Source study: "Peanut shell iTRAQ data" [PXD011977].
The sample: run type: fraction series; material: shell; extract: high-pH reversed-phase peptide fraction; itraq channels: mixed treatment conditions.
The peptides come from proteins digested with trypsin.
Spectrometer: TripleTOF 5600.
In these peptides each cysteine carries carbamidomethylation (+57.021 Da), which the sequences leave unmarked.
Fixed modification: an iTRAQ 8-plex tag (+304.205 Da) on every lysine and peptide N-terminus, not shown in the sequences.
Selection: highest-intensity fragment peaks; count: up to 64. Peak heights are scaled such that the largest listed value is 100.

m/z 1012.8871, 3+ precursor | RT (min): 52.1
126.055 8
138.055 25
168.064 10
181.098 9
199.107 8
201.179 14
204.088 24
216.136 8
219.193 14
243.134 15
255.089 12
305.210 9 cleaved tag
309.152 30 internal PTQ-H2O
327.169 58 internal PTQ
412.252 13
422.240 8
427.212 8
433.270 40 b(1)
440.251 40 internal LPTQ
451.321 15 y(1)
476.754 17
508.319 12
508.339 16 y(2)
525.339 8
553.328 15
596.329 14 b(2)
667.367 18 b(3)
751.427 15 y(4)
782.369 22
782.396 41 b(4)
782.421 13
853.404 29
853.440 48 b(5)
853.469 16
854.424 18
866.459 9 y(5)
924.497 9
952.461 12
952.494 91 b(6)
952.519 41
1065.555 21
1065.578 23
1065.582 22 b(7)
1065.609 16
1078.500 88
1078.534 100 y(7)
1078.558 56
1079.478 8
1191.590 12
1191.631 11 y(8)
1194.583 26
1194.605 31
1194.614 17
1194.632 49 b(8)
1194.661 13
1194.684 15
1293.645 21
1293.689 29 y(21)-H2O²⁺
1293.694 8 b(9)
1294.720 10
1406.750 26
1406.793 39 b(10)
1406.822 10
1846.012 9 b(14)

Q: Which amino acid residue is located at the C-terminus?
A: K, lysine.

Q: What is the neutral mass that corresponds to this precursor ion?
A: 3035.639 Da, from (m/z − 1.00728) × 3.

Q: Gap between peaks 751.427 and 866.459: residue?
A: Gap 115.032: aspartate (D), residue mass 115.027.

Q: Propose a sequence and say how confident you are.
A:
1. QYADAVIEVLPTQLIPDDNEGK - 0.99

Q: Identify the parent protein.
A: Phosphoribulokinase (Ahy_Scaffold1g107368, A0A444WVJ5), residues 251 to 272.

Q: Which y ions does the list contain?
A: y1, y2, y4, y5, y7 and y8.